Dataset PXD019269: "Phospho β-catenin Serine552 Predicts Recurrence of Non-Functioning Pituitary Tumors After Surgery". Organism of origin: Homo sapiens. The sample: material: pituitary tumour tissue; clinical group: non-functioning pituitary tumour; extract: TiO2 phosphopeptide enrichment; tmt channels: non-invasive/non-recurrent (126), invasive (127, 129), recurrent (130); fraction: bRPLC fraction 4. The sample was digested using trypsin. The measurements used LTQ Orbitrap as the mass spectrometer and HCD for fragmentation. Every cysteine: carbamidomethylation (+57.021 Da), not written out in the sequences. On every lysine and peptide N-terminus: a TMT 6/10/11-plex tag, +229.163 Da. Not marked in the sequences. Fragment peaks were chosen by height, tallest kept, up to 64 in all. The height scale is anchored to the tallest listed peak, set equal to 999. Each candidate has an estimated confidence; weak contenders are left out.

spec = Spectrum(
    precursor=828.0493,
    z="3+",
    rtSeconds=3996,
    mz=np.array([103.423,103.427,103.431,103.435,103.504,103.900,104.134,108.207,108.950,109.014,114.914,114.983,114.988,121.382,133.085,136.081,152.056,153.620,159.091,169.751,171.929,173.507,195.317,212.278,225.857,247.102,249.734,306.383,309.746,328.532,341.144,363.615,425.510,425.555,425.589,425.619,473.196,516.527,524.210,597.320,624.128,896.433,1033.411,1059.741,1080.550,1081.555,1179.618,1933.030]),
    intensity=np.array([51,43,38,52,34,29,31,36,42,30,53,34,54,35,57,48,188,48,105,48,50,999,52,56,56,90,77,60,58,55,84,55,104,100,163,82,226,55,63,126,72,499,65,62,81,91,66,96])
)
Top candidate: GFYPSDIAVEWESNGQPENN
ID confidence: good
Mods: only the fixed ones | Molecular formula: C107[13C]4H157N26[15N]O38 | Monoisotopic mass: 2481.1287 Da | Precursor error: -1.1 ppm | Matched intensity: 29% | Bonds covered: 6 of 19 | Measured neutral mass: 2481.126 Da | Order taken from the database: G1-Y3, P4-D6, I7-A8, E10-Q16, P17-E18
Annotation:
y2: 247.10
y4: 473.20
b3: 597.32
b6: 896.43
b8: 1080.55
b9: 1179.62
PEN internal: 341.14
Imm-W: 159.09
b8 iso1: 1081.56